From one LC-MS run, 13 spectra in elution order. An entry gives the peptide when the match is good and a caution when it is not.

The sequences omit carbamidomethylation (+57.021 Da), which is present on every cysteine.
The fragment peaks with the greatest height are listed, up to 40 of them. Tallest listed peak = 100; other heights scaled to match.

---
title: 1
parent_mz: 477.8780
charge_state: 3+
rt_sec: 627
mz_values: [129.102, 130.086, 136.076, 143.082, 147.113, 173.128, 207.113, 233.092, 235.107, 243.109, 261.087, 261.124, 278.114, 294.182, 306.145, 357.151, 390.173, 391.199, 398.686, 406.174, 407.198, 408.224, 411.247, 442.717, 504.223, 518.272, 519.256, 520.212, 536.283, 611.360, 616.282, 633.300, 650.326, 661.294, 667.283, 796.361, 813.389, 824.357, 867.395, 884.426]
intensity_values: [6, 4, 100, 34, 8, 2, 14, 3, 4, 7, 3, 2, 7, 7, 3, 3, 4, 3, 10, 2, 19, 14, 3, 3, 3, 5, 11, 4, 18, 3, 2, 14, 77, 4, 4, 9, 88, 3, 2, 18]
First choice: ITVEDCEGTHDR - possible
Matched peaks: -

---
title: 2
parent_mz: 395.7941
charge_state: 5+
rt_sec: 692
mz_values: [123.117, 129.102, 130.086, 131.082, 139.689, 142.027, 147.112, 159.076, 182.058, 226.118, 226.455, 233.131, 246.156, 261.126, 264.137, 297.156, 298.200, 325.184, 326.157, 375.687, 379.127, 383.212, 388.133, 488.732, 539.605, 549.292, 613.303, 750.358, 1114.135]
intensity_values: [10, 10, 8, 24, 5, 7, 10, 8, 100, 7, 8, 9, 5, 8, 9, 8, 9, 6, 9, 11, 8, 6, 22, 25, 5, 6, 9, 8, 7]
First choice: SAGAHPYLTTPEHTEHAR - probable
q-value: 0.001
Matched peaks: 131.082 [a2+]; 159.076 [b2+]; 246.156 [y2+]; 261.126 [b6++]; 326.157 [y8+++]; 375.687 [y6++]; 383.212 [y3+]; 488.732 [y8++]; 613.303 [y5+]; 750.358 [y6+]

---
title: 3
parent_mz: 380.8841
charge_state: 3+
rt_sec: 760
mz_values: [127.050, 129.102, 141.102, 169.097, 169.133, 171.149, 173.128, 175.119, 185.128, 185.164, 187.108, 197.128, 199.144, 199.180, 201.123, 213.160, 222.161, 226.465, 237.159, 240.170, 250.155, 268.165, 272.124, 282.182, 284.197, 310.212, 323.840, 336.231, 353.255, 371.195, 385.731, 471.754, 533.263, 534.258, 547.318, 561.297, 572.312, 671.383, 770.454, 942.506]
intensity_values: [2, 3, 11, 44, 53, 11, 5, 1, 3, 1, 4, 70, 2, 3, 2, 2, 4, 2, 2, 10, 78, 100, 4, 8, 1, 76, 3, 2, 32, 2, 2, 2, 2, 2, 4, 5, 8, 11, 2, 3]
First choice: VVGDVVDRPGK - probable
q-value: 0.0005
Matched peaks: 129.102 [y1-H2O+]; 171.149 [a2+]; 187.108 [y2-NH3+]; 199.144 [b2+]; 371.195 [b4+]; 385.731 [y7++]; 471.754 [y9++]; 572.312 [y5+]; 671.383 [y6+]; 770.454 [y7+]; 942.506 [y9+]

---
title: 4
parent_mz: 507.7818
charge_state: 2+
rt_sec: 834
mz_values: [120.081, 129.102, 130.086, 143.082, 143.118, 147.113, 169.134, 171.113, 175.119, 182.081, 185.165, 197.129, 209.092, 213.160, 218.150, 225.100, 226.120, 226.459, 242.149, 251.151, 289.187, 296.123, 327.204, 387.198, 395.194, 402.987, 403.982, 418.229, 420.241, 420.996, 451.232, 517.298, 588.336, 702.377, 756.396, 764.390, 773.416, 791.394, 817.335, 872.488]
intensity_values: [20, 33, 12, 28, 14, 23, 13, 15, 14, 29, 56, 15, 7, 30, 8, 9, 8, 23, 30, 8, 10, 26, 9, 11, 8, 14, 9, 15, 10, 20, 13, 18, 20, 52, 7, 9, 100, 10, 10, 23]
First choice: AAVANAVEAAK - confident
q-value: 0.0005
Matched peaks: 129.102 [y1-H2O+]; 130.086 [y1-NH3+]; 143.082 [b2+]; 143.118 [int AV-CO]; 147.113 [y1+]; 171.113 [int AV]; 218.150 [y2+]; 242.149 [b3+]; 289.187 [y3+]; 418.229 [y4+]; 517.298 [y5+]; 588.336 [y6+]; 702.377 [y7+]; 756.396 [y8-NH3+]; 773.416 [y8+]; 872.488 [y9+]

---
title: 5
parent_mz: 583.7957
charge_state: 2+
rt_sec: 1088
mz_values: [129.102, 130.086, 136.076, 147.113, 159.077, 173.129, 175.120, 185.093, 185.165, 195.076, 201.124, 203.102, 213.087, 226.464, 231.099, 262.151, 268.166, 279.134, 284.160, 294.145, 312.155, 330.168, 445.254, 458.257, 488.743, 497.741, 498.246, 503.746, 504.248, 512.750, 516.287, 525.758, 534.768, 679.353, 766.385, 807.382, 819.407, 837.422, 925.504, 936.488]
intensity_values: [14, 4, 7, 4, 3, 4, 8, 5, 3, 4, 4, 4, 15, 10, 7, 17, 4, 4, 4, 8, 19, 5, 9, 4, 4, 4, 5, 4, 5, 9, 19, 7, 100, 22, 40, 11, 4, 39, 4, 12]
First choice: ETVASYAAQAR - confident
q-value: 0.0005
Matched peaks: 136.076 [imm. Y]; 159.077 [int AS]; 173.129 [int TV-CO]; 175.120 [y1+]; 201.124 [int TV]; 203.102 [a2+]; 213.087 [b2-H2O+]; 231.099 [b2+]; 312.155 [b3-H2O+]; 330.168 [b3+]; 445.254 [y4+]; 516.287 [y5+]; 679.353 [y6+]; 766.385 [y7+]; 819.407 [y8-H2O+]; 837.422 [y8+]; 936.488 [y9+]

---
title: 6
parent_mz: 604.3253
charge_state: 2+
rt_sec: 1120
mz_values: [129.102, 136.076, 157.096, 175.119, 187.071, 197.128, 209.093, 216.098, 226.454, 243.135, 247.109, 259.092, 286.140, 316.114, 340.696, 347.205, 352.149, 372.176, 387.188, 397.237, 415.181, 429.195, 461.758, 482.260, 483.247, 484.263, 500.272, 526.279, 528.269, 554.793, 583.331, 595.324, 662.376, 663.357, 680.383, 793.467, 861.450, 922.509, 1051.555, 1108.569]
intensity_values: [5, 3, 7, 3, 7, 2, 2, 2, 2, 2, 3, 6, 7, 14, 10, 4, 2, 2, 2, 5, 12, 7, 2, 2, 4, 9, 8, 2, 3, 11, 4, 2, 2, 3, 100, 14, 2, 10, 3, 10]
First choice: VGEELPVHTAR - confident
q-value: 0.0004
Matched peaks: 129.102 [a2+]; 157.096 [b2+]; 175.119 [y1+]; 187.071 [int GE]; 197.128 [int PV]; 243.135 [int EL]; 259.092 [int EE]; 286.140 [b3+]; 316.114 [int GEE]; 340.696 [y6++]; 347.205 [y3+]; 372.176 [int EEL]; 387.188 [a4+]; 397.237 [y7++]; 415.181 [b4+]; 429.195 [int GEEL]; 461.758 [y8++]; 484.263 [y4+]; 500.272 [a5+]; 526.279 [y9++]; 528.269 [b5+]; 554.793 [y10++]; 583.331 [y5+]; 595.324 [parent-H2O++]; 662.376 [y6-H2O+]; 663.357 [y6-NH3+]; 680.383 [y6+]; 793.467 [y7+]; 861.450 [b8+]; 922.509 [y8+]; 1051.555 [y9+]; 1108.569 [y10+]

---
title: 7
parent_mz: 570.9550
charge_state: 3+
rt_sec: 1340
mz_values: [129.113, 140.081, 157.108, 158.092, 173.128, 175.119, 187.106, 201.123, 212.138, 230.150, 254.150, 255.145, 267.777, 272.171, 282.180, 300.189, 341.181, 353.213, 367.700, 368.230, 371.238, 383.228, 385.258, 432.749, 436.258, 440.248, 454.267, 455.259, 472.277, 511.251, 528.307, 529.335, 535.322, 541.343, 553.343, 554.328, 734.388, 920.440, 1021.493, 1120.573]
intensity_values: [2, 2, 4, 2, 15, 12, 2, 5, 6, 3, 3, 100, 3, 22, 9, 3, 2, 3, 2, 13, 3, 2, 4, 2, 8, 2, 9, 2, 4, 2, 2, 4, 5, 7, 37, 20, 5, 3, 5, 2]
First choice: TVTTGMVTGEPHEPVR - probable
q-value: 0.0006
Matched peaks: 129.113 [imm. R]; 157.108 [y1-H2O+]; 158.092 [y1-NH3+]; 173.128 [a2+]; 175.119 [y1+]; 201.123 [b2+]; 367.700 [y6++]; 371.238 [y3+]; 511.251 [y9++]; 734.388 [y6+]; 1021.493 [y9+]; 1120.573 [y10+]

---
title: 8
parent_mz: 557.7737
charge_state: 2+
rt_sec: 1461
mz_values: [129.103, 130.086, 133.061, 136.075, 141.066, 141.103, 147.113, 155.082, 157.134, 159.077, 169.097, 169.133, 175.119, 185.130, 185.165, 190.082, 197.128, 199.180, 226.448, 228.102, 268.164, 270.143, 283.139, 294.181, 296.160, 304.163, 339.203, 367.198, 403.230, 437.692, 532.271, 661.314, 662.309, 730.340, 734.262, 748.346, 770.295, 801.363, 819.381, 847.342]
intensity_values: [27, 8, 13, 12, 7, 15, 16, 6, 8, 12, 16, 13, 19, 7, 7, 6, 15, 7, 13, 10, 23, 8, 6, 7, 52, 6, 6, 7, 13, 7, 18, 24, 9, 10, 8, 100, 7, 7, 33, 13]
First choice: (pyro)-QALASEEVER - confident
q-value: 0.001
Matched peaks: 141.066 [int AS-H2O]; 155.082 [a2+]; 157.134 [int AL-CO]; 159.077 [int AS]; 175.119 [y1+]; 185.130 [int AL]; 268.164 [a3+]; 296.160 [b3+]; 304.163 [y2+]; 339.203 [a4+]; 367.198 [b4+]; 403.230 [y3+]; 532.271 [y4+]; 661.314 [y5+]; 730.340 [y6-H2O+]; 748.346 [y6+]; 801.363 [y7-H2O+]; 819.381 [y7+]

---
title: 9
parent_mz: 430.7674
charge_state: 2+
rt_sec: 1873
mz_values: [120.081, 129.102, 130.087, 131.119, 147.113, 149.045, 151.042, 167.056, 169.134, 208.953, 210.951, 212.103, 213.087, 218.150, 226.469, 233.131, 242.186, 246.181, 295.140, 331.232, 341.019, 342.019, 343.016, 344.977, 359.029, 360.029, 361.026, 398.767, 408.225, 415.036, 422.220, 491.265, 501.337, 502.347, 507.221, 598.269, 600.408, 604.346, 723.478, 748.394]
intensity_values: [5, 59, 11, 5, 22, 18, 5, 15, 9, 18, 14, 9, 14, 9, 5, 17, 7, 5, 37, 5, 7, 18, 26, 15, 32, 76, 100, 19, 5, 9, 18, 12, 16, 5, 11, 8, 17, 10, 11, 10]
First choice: M(ox)LVGLLAK - probable
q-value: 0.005
Matched peaks: 129.102 [y1-H2O+]; 130.087 [y1-NH3+]; 147.113 [y1+]; 218.150 [y2+]; 233.131 [a2+]; 331.232 [y3+]; 398.767 [parent-CH4SO++]; 501.337 [y5+]; 600.408 [y6+]

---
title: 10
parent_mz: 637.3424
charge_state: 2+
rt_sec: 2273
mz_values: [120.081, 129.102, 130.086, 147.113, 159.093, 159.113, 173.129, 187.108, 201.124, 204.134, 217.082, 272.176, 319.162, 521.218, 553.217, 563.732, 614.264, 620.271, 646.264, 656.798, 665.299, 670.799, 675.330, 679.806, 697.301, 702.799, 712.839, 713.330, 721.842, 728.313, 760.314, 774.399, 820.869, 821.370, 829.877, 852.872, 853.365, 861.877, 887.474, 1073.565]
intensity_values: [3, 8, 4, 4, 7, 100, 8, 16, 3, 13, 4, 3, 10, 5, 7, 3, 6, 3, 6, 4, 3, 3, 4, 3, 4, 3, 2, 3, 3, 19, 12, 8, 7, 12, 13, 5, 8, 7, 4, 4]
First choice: TVWLVDEAAAAK - probable
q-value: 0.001
Matched peaks: 129.102 [y1-H2O+]; 130.086 [y1-NH3+]; 147.113 [y1+]; 159.093 [imm. W]; 173.129 [a2+]; 201.124 [b2+]; 675.330 [y7+]; 774.399 [y8+]; 1073.565 [y10+]

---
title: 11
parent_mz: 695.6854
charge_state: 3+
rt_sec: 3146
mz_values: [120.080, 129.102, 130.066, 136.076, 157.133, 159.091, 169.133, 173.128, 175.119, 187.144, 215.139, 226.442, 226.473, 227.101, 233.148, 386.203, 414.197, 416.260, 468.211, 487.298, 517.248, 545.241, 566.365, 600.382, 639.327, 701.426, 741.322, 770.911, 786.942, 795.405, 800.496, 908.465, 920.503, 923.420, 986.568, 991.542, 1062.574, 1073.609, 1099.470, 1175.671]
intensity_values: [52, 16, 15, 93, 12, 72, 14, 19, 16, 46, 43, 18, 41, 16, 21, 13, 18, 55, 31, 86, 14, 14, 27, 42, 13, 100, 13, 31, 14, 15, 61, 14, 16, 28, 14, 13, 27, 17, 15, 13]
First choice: MAGDGLPGPTDSWVTLAGIAR - probable
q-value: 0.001
Matched peaks: 159.091 [imm. W]; 175.119 [y1+]; 187.144 [int TL-CO]; 215.139 [int TL]; 416.260 [y4+]; 468.211 [int PGPTD]; 487.298 [y5+]; 545.241 [b6+]; 600.382 [y6+]; 701.426 [y7+]; 770.911 [y15++]; 800.496 [y8+]; 986.568 [y9+]; 1073.609 [y10+]; 1099.470 [b12+]

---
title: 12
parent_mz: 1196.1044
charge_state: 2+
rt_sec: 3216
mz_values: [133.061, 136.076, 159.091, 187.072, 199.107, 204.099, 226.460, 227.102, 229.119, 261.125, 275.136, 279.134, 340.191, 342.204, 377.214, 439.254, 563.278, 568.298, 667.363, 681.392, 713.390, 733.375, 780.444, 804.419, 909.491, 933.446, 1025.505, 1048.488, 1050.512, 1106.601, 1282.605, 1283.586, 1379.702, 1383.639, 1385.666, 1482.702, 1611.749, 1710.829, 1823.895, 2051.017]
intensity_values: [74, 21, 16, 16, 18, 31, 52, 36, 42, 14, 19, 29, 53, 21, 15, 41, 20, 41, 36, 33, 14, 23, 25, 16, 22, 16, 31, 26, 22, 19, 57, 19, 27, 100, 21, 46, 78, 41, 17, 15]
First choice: VELPELVEVTSFDEAGLADTTR - confident
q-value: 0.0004
Matched peaks: 187.072 [int AD]; 199.107 [int PE-CO]; 227.102 [int PE]; 229.119 [b2+]; 342.204 [b3+]; 377.214 [y3+]; 439.254 [b4+]; 563.278 [y5+]; 568.298 [b5+]; 667.363 [int PELVEV]; 681.392 [b6+]; 733.375 [y7+]; 780.444 [b7+]; 804.419 [y8+]; 909.491 [b8+]; 1025.505 [y19++]; 1048.488 [y10+]; 1282.605 [y12+]; 1383.639 [y13+]; 1482.702 [y14+]; 1611.749 [y15+]; 1710.829 [y16+]; 1823.895 [y17+]

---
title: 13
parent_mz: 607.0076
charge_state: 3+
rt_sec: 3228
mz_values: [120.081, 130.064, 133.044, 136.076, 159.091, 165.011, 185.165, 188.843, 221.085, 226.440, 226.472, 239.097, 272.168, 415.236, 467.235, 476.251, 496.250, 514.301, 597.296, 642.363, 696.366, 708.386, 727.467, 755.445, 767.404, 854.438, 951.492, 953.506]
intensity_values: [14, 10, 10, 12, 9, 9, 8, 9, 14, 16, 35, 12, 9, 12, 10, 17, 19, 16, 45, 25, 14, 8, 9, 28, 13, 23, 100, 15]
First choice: FGPLVQILPSAVTSSFR - confident
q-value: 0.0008
Matched peaks: 120.081 [imm. F]; 415.236 [b4+]; 467.235 [y9-H2O++]; 476.251 [y9++]; 496.250 [y4+]; 514.301 [b5+]; 597.296 [y5+]; 642.363 [b6+]; 696.366 [y6+]; 755.445 [b7+]; 767.404 [y7+]; 854.438 [y8+]; 951.492 [y9+]

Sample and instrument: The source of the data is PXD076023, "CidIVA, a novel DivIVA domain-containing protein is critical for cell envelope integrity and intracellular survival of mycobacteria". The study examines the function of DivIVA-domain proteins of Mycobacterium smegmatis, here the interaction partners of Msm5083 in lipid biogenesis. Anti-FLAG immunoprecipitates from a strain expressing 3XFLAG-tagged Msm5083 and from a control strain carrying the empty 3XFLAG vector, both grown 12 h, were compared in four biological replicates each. Protein cleavage by trypsin. Instrument = orbitrap; fragmentation = HCD.